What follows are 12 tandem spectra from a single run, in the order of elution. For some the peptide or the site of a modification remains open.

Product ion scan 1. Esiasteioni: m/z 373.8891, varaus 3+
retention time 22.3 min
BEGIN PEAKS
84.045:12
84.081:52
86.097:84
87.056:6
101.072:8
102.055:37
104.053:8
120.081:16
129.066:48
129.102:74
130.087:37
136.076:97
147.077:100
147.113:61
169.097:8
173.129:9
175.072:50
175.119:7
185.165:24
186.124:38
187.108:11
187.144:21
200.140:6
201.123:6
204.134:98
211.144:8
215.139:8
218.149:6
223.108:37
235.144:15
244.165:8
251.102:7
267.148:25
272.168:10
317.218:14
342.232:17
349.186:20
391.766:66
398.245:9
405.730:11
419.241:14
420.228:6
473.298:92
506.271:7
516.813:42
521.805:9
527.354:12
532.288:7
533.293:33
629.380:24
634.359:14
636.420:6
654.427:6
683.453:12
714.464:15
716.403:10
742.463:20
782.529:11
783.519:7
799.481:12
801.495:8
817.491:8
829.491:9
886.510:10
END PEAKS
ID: SSYVRPLIGK - 99%
Fragment matches: 84.081: K-NH3 immonium, 86.097: L/I immonium, 129.102: y1-H2O, 130.087: y1-NH3, 136.076: Y immonium, 147.077: a2, 147.113: y1, 175.072: b2, 186.124: y2-H2O, 187.108: y2-NH3, 204.134: y2, 211.144: internal PL, 223.108: internal SY-CO, 251.102: internal SY, 317.218: y3, 342.232: y6++, 391.766: y7++, 419.241: internal YVR, 473.298: y8++, 506.271: internal SYVR, 516.813: y9++, 527.354: y5, 683.453: y6, 782.529: y7

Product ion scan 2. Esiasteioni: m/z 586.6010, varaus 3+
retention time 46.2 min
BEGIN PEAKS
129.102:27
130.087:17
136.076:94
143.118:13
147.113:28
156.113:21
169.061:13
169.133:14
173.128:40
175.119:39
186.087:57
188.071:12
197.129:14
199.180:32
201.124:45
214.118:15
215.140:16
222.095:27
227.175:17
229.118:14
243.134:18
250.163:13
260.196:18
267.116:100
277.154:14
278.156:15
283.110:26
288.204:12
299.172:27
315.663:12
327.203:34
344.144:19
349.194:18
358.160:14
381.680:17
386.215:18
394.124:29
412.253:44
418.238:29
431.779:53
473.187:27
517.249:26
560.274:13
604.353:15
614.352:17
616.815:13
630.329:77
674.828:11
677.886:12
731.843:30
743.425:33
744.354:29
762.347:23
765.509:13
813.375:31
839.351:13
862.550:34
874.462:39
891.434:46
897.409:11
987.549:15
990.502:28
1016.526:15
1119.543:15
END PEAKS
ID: MYDDLEVFNPDKDR as its M+1 isotope - 99%
Fragment matches: 136.076: Y immonium, 175.119: y1, 267.116: a2, 315.663: y5++, 344.144: internal DDL, 358.160: internal DLE, 394.124: internal YDD, 418.238: y3, 473.187: internal DDLE, 560.274: y9++, 616.815: y10++, 630.329: y5, 731.843: y12++, 744.354: y6, 813.375: y13++, 891.434: y7, 990.502: y8, 1119.543: y9

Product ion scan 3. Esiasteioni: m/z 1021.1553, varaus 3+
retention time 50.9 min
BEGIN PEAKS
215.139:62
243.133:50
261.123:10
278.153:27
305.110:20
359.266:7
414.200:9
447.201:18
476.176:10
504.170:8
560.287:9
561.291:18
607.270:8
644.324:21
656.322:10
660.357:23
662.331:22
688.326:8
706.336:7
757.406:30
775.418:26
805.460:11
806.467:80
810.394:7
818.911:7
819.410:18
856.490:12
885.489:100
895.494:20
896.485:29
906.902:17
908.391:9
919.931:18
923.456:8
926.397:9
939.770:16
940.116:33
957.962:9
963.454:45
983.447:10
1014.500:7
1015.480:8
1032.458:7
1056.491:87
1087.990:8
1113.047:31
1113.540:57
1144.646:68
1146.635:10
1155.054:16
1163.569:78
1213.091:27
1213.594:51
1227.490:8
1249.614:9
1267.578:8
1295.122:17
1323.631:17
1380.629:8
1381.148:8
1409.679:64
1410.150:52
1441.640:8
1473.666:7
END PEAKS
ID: LEGN[Deamidated]GYVTIWSSDQNKDHEPPSNLVMK as its M+2 isotope - 85%; else another sequence or form - 15%
Fragment matches: 215.139: a2, 243.133: b2, 261.123: y2-NH3, 278.153: y2, 476.176: internal WSSD, 810.394: y14-NH3++, 818.911: y14++, 819.410: y14++ isotope, 885.489: y8, 919.931: y16++, 939.770: y25+++, 963.454: y17++, 1014.500: parent-H2O+++, 1056.491: y18++, 1087.990: b19++, 1113.047: y19++, 1113.540: y19++ isotope, 1155.054: y20-NH3++, 1163.569: y20++, 1213.091: y21++, 1213.594: y21++ isotope, 1380.629: y24++, 1473.666: y26++

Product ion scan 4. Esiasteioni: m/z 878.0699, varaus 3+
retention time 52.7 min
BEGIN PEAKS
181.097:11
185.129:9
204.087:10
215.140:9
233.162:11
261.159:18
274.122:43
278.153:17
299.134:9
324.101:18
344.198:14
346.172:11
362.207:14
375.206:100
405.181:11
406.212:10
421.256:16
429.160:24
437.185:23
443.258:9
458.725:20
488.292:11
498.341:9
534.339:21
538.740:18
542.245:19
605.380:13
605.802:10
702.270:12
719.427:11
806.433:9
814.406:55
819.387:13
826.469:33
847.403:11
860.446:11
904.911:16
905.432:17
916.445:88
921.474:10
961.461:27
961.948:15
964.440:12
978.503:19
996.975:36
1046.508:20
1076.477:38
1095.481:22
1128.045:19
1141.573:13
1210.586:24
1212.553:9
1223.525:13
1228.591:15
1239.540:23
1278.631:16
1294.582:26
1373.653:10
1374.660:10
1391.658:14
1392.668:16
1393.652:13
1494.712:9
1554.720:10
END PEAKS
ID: ALVHIANSN[Deamidated]GYSYYC[Carbamidomethyl]PSDEIPMK as its M+2 isotope - 90%
Fragment matches: 185.129: b2, 278.153: y2, 324.101: internal YC[Carbamidomethyl], 375.206: y3, 421.256: b4, 429.160: internal PSDE, 458.725: y8++, 488.292: y4, 534.339: b5, 538.740: y9++, 542.245: internal PSDEI, 605.380: b6, 605.802: b12-H2O++, 719.427: b7, 819.387: y7, 916.445: y8, 921.474: b9, 961.461: b10-NH3, 978.503: b10, 1076.477: y9, 1141.573: b11, 1210.586: b12-H2O, 1223.525: y21++, 1228.591: b12, 1239.540: y10, 1373.653: b13-H2O, 1374.660: b13-H2O isotope, 1391.658: b13, 1392.668: b13 isotope, 1554.720: b14

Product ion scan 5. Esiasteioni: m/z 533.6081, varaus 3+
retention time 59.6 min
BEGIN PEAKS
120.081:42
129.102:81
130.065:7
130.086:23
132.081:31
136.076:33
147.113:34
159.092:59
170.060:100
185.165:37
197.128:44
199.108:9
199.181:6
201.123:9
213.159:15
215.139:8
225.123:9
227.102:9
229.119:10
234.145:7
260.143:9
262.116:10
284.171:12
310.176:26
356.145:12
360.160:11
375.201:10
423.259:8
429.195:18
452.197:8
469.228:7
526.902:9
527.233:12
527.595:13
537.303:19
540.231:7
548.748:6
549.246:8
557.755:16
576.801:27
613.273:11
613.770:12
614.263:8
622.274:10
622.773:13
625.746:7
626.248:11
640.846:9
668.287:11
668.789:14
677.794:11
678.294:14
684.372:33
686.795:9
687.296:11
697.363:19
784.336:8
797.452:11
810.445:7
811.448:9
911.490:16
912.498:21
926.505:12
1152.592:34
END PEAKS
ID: WMKPEELFNLYK as its M+1 isotope - 99%
Fragment matches: 120.081: F immonium, 129.102: y1-H2O, 130.086: y1-NH3, 136.076: Y immonium, 147.113: y1, 159.092: W immonium, 310.176: y2, 356.145: internal PEE, 375.201: internal LFN, 423.259: y3, 429.195: b3-NH3, 469.228: internal PEEL, 527.595: parent-NH3+++, 537.303: y4, 576.801: y9++, 640.846: y10++, 684.372: y5, 697.363: y11-H2O++, 784.336: b6-NH3, 797.452: y6, 926.505: y7, 1152.592: y9

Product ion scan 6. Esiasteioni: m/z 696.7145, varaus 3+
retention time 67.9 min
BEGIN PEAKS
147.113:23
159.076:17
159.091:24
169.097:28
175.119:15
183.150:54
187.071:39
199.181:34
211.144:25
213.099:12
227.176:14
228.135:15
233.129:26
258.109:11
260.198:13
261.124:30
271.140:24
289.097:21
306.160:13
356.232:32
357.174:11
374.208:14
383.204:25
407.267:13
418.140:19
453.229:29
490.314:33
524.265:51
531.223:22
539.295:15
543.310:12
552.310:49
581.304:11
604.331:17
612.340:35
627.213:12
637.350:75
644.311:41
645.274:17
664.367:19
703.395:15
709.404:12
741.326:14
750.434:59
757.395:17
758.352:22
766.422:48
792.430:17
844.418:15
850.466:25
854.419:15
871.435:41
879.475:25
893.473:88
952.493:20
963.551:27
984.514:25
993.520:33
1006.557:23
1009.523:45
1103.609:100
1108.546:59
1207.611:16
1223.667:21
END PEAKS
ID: IIC[Carbamidomethyl]QELNLPITQEQFIK as its M+1 isotope - 99%
Fragment matches: 147.113: y1, 199.181: a2, 227.176: b2, 260.198: y2, 407.267: y3, 418.140: internal C[Carbamidomethyl]QE, 531.223: internal IC[Carbamidomethyl]QE, 543.310: y9-H2O++, 552.310: y9++, 644.311: b5, 664.367: y5, 757.395: b6, 792.430: y6, 871.435: b7, 893.473: y7, 984.514: b8, 1006.557: y8, 1103.609: y9

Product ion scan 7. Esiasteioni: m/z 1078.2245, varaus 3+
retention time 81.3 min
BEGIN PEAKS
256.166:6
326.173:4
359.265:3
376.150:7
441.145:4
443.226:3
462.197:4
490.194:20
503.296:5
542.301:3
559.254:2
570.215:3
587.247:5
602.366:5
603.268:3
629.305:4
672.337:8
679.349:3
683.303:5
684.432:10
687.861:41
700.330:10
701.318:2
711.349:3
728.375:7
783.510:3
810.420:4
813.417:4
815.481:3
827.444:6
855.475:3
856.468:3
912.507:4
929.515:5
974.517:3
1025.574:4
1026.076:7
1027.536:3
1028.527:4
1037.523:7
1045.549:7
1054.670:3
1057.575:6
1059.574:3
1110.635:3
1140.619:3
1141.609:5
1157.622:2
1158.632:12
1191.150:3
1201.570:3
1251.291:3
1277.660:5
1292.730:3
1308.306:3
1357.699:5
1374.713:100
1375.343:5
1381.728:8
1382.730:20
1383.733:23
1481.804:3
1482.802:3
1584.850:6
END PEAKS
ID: WVNTQVVFALPYDNPIPGYQNNVVNTLR as its M+1 isotope - 99%
Fragment matches: 376.150: internal PYD, 443.226: internal VNTQ, 490.194: internal PYDN, 503.296: y4, 587.247: internal PYDNP, 602.366: y5, 629.305: b5, 679.349: y12-NH3++, 687.861: y12++, 700.330: internal PYDNPI, 711.349: b6-NH3, 728.375: b6, 810.420: b7-NH3, 815.481: y7, 827.444: b7, 929.515: y8, 974.517: b8, 1027.536: b9-H2O, 1028.527: b9-NH3, 1037.523: y18++, 1045.549: b9, 1057.575: y9, 1140.619: b10-H2O, 1141.609: b10-NH3, 1158.632: b10, 1277.660: y11, 1357.699: y12-NH3, 1374.713: y12, 1584.850: y14

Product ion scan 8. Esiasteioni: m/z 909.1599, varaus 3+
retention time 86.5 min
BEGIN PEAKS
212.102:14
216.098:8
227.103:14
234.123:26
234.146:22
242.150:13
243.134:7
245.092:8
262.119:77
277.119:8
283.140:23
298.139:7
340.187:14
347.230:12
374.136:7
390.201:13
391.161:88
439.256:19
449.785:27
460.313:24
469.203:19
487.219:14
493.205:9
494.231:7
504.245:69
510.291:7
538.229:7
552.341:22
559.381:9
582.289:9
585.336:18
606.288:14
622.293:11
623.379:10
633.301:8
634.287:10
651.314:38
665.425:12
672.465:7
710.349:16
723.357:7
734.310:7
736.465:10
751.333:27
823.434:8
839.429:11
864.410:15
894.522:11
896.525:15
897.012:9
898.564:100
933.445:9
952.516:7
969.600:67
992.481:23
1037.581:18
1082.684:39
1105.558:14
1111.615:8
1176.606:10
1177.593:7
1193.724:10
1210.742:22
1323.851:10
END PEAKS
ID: NFELFPANPNQELQLAPELVLISK as its M+1 isotope - 99%
Fragment matches: 212.102: internal NP, 227.103: internal PE, 234.123: a2, 234.146: y2, 242.150: internal LQ, 243.134: internal EL, 245.092: b2-NH3, 262.119: b2, 277.119: internal FE, 283.140: internal PAN, 298.139: internal APE, 340.187: internal PEL, 347.230: y3, 374.136: b3-NH3, 390.201: internal FEL, 391.161: b3, 439.256: internal PELV, 449.785: y8++, 460.313: y4, 469.203: internal PNQE, 487.219: b4-NH3, 504.245: b4, 552.341: internal PELVL, 559.381: y5, 582.289: internal PNQEL, 622.293: internal PANPNQ, 633.301: b5-H2O, 634.287: b5-NH3, 651.314: b5, 665.425: internal PELVLI, 672.465: y6, 710.349: internal PNQELQ, 898.564: y8, 933.445: b8, 969.600: y9, 1037.581: y19++, 1082.684: y10, 1193.724: y11-NH3, 1210.742: y11

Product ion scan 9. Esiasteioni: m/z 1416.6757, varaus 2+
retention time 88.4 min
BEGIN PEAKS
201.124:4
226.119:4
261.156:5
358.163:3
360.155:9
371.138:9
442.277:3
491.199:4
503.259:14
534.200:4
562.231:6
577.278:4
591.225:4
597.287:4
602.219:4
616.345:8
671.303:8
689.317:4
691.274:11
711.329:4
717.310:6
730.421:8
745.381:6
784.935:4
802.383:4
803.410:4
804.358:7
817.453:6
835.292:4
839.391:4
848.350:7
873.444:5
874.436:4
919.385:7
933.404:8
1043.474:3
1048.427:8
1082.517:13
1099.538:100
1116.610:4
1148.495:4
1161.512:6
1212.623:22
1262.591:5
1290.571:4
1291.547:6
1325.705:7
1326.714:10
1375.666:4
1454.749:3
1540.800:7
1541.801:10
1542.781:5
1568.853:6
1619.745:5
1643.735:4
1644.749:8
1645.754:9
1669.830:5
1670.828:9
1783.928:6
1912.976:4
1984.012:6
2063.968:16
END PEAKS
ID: DLEPDFMAELESQ[Deamidated]IIPEQELNQNK as its M+1 isotope - 85%; else another sequence or form - 15%
Fragment matches: 201.124: a2, 261.156: y2, 358.163: b3, 360.155: internal PDF, 491.199: internal PDFM, 503.259: y4, 562.231: internal PDFMA, 597.287: internal PEQEL, 616.345: y5, 689.317: a6, 691.274: internal PDFMAE, 711.329: internal PEQELN, 717.310: b6, 745.381: y6, 848.350: b7, 873.444: y7, 919.385: b8, 1048.427: b9, 1082.517: y9-NH3, 1099.538: y9, 1161.512: b10, 1212.623: y10, 1290.571: b11, 1325.705: y11, 1326.714: y11 isotope, 1454.749: y12, 1541.801: y13, 1619.745: b14, 1670.828: y14, 1783.928: y15, 1912.976: y16, 1984.012: y17

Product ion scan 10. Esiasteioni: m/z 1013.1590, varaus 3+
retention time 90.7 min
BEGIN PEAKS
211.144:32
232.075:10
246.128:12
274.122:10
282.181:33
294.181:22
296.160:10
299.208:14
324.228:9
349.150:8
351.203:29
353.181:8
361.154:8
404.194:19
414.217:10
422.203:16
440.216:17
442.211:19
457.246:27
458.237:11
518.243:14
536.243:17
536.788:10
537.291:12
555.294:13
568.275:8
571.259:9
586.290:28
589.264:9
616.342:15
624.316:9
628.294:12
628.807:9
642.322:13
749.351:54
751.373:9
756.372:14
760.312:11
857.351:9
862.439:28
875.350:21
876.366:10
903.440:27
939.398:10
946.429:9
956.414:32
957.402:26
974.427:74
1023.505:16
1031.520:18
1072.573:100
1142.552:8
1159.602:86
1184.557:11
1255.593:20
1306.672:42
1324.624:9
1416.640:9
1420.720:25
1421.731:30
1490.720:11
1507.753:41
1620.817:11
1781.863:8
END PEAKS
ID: EALGSMGNDVPLAC[Carbamidomethyl]LSNFSPLLYEYFK as its M+2 isotope - 99%
Fragment matches: 211.144: internal PL, 232.075: internal AC[Carbamidomethyl], 246.128: internal C[Carbamidomethyl]L-CO, 274.122: internal C[Carbamidomethyl]L, 282.181: internal PLA, 294.181: y2, 296.160: b3-H2O, 324.228: internal PLL, 349.150: internal SNF, 353.181: b4-H2O, 361.154: internal C[Carbamidomethyl]LS, 440.216: b5-H2O, 442.211: internal PLAC[Carbamidomethyl], 457.246: y3, 536.788: y8++, 537.291: y8++ isotope, 555.294: internal PLAC[Carbamidomethyl]L, 568.275: y4-H2O, 571.259: b6-H2O, 586.290: y4, 589.264: b6, 749.351: y5, 857.351: b9-H2O, 862.439: y6, 875.350: b9, 946.429: a10, 956.414: b10-H2O, 957.402: b10-NH3, 974.427: b10, 1031.520: y17++, 1072.573: y8, 1159.602: y9, 1184.557: b12, 1255.593: b13, 1306.672: y10, 1324.624: y23-NH3++, 1420.720: y11, 1421.731: y11 isotope, 1490.720: y12-NH3, 1507.753: y12, 1620.817: y13

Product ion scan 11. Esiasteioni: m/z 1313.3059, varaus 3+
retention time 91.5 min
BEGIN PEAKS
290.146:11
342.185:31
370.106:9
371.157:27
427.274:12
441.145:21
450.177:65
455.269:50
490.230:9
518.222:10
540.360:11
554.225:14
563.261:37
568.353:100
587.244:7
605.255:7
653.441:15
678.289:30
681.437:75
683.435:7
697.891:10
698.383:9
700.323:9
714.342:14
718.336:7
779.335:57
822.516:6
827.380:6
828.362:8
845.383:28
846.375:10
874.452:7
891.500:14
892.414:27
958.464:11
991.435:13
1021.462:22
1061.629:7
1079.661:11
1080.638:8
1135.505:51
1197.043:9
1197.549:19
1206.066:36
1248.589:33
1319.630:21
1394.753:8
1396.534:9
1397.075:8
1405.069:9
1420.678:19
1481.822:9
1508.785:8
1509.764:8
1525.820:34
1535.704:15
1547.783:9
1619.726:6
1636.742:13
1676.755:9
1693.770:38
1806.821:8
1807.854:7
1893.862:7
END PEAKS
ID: IPMILIPSTISNNMPGTDFSLGTDTALNEITDIC[Carbamidomethyl]DR as its M+2 isotope - 90%; else IPMILIPSTISNN[Deamidated]MPGTDFSLGTDTALNEITDIC[Carbamidomethyl]DR as its M+1 isotope - 5%
Deamidation and a 13C precursor both add about 1 Da.
Fragment matches under the best match: 290.146: y2, 342.185: b3, 371.157: internal PGTD, 427.274: a4, 450.177: y3, 455.269: b4, 518.222: internal PGTDF, 540.360: a5, 563.261: y4, 568.353: b5, 605.255: internal PGTDFS, 653.441: a6, 678.289: y5, 681.437: b6, 779.335: y6, 892.414: y7, 1021.462: y8, 1079.661: b10, 1135.505: y9, 1197.043: y22-H2O++, 1197.549: y22-NH3++, 1206.066: y22++, 1248.589: y10, 1319.630: y11, 1420.678: y12, 1508.785: b14-NH3, 1525.820: b14, 1535.704: y13, 1619.726: y14-NH3, 1636.742: y14, 1676.755: y15-NH3, 1693.770: y15

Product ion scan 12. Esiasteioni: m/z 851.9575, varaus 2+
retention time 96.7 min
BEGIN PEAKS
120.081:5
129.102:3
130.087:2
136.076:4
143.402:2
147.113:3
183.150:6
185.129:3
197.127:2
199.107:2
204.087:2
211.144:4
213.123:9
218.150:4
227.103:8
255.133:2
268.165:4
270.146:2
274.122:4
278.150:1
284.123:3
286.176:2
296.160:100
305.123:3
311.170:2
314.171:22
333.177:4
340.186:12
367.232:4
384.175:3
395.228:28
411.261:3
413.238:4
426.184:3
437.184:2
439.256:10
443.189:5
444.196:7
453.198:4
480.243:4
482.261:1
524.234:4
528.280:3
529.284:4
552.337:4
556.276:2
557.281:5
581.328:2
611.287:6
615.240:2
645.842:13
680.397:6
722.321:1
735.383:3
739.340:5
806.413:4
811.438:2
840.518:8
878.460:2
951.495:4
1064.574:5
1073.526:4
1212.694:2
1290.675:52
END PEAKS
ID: [Formyl]-ALTVPELVLQMFDAK - 80%; else ALT[Formyl]VPELVLQMFDAK - 5%; else another sequence or form - 15%
Localization is not certain.
Fragment matches under the best match: 120.081: F immonium, 129.102: y1-H2O, 130.087: y1-NH3, 147.113: y1, 185.129: a2, 197.127: internal VP, 199.107: internal PE-CO, 213.123: b2, 218.150: y2, 227.103: internal PE, 286.176: a3, 296.160: b3-H2O, 314.171: b3, 333.177: y3, 340.186: internal PEL, 395.228: b4-H2O, 411.261: internal LTVP, 413.238: b4, 439.256: internal VPEL, 480.243: y4, 552.337: internal PELVL, 611.287: y5, 645.842: y11++, 680.397: internal PELVLQ, 722.321: y6-NH3, 739.340: y6, 951.495: y8, 1064.574: y9, 1290.675: y11

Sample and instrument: The material is from Psylliodes chrysocephalus. Digest: trypsin. Run on Q Exactive, fragmented with HCD.